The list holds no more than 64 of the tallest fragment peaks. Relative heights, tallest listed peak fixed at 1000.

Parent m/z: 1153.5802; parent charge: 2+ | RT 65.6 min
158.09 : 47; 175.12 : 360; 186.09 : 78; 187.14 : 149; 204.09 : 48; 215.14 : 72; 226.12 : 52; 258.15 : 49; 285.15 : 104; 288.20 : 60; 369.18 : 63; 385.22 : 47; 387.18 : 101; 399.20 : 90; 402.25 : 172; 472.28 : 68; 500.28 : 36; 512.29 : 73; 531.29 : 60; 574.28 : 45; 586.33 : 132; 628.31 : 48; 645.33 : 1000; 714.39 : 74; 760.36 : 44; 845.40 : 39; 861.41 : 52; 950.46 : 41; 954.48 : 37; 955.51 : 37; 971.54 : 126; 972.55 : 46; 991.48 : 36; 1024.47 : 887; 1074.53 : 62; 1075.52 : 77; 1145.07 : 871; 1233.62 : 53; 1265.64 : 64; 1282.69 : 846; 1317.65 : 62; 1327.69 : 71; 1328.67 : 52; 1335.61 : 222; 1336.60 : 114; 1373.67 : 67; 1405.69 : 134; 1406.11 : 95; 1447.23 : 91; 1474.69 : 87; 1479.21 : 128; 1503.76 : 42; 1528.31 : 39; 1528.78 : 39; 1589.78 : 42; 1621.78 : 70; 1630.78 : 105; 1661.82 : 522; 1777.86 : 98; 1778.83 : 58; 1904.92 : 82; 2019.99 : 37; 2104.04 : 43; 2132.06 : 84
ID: NAVNIFGVRPVDYTDNENIR
Confidence: 0.99
Modifications: none; Elemental formula: C100H156N30O33; Theoretical neutral mass: 2305.1451 Da; Mass error: +0.3 ppm; Matched intensity: 73%; Protein's organism: Mus musculus; Measured neutral mass: 2305.146 Da; Order not shown by the fragments: N1-A2, F6-R9, P10-D12
Interpreted peaks:
158.09: a2
175.12: y1
186.09: b2
285.15: b3
288.20: y2
385.22: y3-17
399.20: b4
402.25: y3
512.29: b5
531.29: y4
628.31: y5-17
645.33: y5
760.36: y6
861.41: y7
954.48: y16^2+
971.54: b9
1024.47: y8
1145.07: p-17^2+
1265.64: b12-17
1282.69: b12
1335.61: y11
1474.69: y12-17
1528.78: b14-18
1630.78: y14-17
1661.82: b15
1777.86: y15-17
1904.92: b17
2104.04: y18-17
2132.06: b19

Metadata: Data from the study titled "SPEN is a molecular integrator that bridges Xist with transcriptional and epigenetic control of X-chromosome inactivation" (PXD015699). Source species: Mus musculus. Sample details: material: nuclear extract; extract: GFP-trap immunoprecipitate. Protein cleavage by trypsin. Peptides were fragmented with HCD and the spectra were recorded on Q Exactive HF-X.